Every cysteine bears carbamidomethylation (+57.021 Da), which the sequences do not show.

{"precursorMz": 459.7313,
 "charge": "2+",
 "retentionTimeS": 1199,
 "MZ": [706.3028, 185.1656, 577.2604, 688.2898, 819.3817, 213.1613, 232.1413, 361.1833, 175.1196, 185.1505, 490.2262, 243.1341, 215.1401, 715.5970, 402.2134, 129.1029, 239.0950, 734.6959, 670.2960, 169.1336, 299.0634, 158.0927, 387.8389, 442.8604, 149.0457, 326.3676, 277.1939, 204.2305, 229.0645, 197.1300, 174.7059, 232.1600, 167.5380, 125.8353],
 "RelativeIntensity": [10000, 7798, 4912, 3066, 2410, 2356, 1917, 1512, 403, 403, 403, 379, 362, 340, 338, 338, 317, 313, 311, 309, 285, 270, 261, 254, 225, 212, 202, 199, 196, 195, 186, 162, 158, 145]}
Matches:
1. VLESEEGR	99%
Formula: C37H63N11O16; Precursor error: +2.9 ppm; Organism: Homo sapiens; Stretches of unproven order: none
Interpreted peaks: 175.1196: y1, 232.1413: y2, 361.1833: y3, 490.2262: y4, 577.2604: y5, 706.3028: y6, 819.3817: y7, 213.1613: b2, 158.0927: y1-NH3, 688.2898: y6-H2O, 185.1656: a2, 215.1401: internal LE-CO, 243.1341: internal LE

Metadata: The sample analysed here came from Homo sapiens. The protein sample was treated with trypsin for digestion. How were the ions fragmented? By HCD.